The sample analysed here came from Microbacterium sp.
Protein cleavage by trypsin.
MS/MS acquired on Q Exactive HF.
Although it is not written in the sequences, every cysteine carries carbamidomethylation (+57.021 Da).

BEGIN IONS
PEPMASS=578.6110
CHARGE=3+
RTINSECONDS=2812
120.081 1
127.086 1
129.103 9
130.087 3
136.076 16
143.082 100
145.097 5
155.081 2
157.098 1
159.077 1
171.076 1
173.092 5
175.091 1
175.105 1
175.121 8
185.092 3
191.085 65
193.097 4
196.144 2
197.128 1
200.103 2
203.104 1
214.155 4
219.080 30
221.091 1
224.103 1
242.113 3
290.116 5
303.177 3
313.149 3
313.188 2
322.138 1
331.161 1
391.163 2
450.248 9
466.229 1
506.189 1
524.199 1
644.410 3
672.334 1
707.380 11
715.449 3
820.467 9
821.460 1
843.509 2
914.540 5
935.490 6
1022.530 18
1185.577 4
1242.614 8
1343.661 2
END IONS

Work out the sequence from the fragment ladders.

The precursor at m/z 578.6110 with charge 3+ has a neutral mass of 1732.811 Da.

Starting from water plus a proton (19.018), the y series reads from the C-terminus:
y1 175.121: +156.103 = R
y2 303.177: +128.056 = Q
y3 450.248: +147.071 = F
y5 707.380: +257.132 = a gap, perhaps A + W, or E + K, or R + T
y6 820.467: +113.087 = L/I
y7 935.490: +115.023 = D
y8 1022.530: +87.040 = S
y9 1185.577: +163.047 = Y
y10 1242.614: +57.037 = G
y11 1343.661: +101.047 = T
Going from the last y ion to the whole peptide (MH+): 390.16 = an unassigned stretch

The b-ion series, read from the N-terminus, with a start of 1.007 (one proton):
b2 219.080: +218.073 = a gap, perhaps A + M(+15.99), or M + S
b3 290.116: +71.036 = A
b4 391.163: +101.047 = T

These singly charged ions give only part of the sequence: (218.073 Da)ATTGYSDL(257.132 Da)FQR. Any L could be I.

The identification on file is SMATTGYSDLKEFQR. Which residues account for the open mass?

Gap 218.073 -> SM (218.073)
Gap 257.132 -> KE (257.138)
Whole peptide: calculated 1732.809 Da, measured 1732.811.

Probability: 99%
Fragment assignments:
* 175.121 = y1
* 303.177 = y2
* 450.248 = y3
* 707.380 = y5
* 820.467 = y6
* 935.490 = y7
* 1022.530 = y8
* 1185.577 = y9
* 1242.614 = y10
* 1343.661 = y11
* 672.334 = y11^2
* 219.080 = b2
* 290.116 = b3
* 391.163 = b4
* 191.085 = a2
* 145.097 = int AT-28
* 155.081 = int AT-18
* 159.077 = int TG
* 173.092 = int AT
* 185.092 = int TT-18
* 193.097 = int GY-28
* 203.104 = int TT
* 221.091 = int GY
* 322.138 = int TGY
* 331.161 = int ATTG
* 120.081 = imm(F)
* 136.076 = imm(Y)